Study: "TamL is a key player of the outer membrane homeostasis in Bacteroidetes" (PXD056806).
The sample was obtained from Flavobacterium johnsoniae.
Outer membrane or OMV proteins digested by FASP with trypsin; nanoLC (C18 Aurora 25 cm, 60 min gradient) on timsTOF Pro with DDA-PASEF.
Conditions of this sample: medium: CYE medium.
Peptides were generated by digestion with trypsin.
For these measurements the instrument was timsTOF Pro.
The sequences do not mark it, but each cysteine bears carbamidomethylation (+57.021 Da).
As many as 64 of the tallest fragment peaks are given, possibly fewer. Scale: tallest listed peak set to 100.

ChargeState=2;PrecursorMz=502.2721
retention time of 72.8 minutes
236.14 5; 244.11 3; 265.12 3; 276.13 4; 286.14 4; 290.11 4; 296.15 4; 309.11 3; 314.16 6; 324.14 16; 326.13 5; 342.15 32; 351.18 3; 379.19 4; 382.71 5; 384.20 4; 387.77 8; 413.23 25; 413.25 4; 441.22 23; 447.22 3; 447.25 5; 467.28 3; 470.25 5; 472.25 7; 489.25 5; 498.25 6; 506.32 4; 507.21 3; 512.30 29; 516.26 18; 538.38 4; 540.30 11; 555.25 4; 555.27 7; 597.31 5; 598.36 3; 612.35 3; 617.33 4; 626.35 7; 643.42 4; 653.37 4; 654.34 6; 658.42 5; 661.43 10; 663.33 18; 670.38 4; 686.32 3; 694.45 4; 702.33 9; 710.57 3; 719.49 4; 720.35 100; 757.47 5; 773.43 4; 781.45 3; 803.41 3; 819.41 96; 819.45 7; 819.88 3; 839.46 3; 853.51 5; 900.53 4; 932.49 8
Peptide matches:
1. ALVGFHVGGF (very strong, 99%)
Modifications: none
Molecular formula: C49H70N12O11
Backbone bonds with an ion: 6 of 9
From protein: Outer membrane protein beta-barrel domain-containing protein (Fjoh_0125, A5FNR0)
Residues: 45-54
Taxon: Flavobacterium johnsoniae
Neutral mass: 1002.530 Da
Termini: one end was not made by the enzyme
Residues the ladder does not order: V7-F10
Peak labels:
- 720.35: y7+
- 819.41: y8+
- 342.15: internal GFH
- 441.22: internal VGFH
- 516.26: y5+
- 663.33: y6+
- 932.49: y9+
- 379.19: y4+
- 351.18: internal HVGG